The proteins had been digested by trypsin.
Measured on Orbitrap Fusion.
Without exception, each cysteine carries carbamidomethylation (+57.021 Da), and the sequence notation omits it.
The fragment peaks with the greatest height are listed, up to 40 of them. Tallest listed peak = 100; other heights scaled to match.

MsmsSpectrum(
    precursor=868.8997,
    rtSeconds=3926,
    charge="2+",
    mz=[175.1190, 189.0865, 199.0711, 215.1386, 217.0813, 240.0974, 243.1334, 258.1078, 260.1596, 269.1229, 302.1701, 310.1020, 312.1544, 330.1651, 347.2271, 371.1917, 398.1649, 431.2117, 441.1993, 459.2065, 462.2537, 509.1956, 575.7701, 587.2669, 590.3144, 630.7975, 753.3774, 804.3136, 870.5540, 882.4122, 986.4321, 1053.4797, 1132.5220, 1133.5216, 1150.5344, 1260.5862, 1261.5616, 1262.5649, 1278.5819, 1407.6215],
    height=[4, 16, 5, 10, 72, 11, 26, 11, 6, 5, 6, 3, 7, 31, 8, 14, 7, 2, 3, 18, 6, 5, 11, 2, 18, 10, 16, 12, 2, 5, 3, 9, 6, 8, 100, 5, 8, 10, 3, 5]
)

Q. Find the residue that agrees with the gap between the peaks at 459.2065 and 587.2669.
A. The residue matching the gap of 128.0604 is glutamine (Q), residue mass 128.0586.

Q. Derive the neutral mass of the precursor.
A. 1735.785 Da, which is the difference m/z − 1.00728 multiplied by 2.

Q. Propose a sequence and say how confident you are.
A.
#1 SEIEQPGNEYGADSIK [0.99]

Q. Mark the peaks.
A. 189.09 is a_2, 199.07 is b_2-H2O, 215.14 is int. EI-CO, 217.08 is b_2, 240.10 is int. EQ-H2O, 243.13 is int. EI, 258.11 is int. EQ, 269.12 is int. PGN, 302.17 is a_3, 312.15 is b_3-H2O, 330.17 is b_3, 347.23 is y_3, 371.19 is int. IEQ, 398.16 is int. PGNE, 431.21 is a_4, 441.20 is b_4-H2O, 459.21 is b_4, 462.25 is y_4, 575.77 is y_11++, 587.27 is b_5, 590.31 is y_6, 630.80 is y_12-H2O++, 753.38 is y_7, 882.41 is y_8, 1053.48 is y_10, 1132.52 is y_11-H2O, 1133.52 is y_11-H2O iso1, 1150.53 is y_11, 1260.59 is y_12-H2O, 1261.56 is y_12-NH3, 1262.56 is y_12-NH3 iso1, 1278.58 is y_12, 1407.62 is y_13

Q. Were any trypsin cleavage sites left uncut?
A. Missed cleavages: none.

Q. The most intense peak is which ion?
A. At m/z 1150.5344: y_11, corresponding to the last 11 residues (PGNEYGADSIK), charge 1+.

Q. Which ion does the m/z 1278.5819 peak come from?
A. The peak at m/z 1278.5819 is assigned to y_12, which represents the last 12 residues (QPGNEYGADSIK), charge 1+.